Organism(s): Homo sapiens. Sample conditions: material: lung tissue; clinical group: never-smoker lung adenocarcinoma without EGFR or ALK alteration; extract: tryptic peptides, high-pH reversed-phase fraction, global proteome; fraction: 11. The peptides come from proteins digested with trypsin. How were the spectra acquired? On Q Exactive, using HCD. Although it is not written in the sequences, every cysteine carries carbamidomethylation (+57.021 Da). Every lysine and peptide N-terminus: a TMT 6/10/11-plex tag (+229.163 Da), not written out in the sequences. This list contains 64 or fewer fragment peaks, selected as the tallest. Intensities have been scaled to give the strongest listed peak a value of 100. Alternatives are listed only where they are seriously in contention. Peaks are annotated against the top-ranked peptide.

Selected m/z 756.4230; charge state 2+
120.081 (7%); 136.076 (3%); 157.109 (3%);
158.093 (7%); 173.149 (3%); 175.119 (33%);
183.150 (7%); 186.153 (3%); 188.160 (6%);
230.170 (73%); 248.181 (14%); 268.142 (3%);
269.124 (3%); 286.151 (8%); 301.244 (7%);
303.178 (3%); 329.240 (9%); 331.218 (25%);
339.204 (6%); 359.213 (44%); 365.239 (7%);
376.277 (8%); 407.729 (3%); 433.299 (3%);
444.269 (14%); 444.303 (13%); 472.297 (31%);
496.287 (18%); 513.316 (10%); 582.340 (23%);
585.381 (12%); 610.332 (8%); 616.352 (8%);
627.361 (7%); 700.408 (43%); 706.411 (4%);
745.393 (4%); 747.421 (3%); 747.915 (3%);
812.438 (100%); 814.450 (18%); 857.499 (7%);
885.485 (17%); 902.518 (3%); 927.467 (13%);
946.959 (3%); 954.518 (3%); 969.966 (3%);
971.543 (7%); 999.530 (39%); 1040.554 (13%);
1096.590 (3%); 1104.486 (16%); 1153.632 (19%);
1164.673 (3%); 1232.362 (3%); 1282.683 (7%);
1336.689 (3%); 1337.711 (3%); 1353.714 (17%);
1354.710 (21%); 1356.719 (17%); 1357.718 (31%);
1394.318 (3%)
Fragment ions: 812.44: y8 | 230.17: tag ion | 359.21: b1 | 700.41: b4 | 999.53: b8 | 175.12: y1 | 472.30: b2 | 331.22: a1 | 1153.63: y11 | 814.45: b6 | 496.29: y4-NH3 | 885.49: b7 | 444.30: a2 | 1040.55: y10 | 927.47: y9 | 585.38: b3 | 513.32: y4 | 610.33: y5-NH3 | 286.15: y2-NH3 | 627.36: y5 | 857.50: a7 | 158.09: y1-NH3 | 339.20: int(PLQ) | 303.18: y2 | 747.92: precursor-NH3 2+ | 747.42: precursor-H2O 2+ | 157.11: y1-H2O | 1096.59: b9
Top candidate: ELLDGGANPLQR [99%]
Formula: C62[13C]4H111N18[15N]O21
Calculated monoisotopic mass: 1510.8306 Da
Precursor mass error: +0.5 ppm
Bonds covered: 10 of 11
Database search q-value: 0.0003
Protein match: Mitochondrial disaggregase (CLPB, Q9H078)
Protein positions: 284-295
Measured neutral mass: 1510.831 Da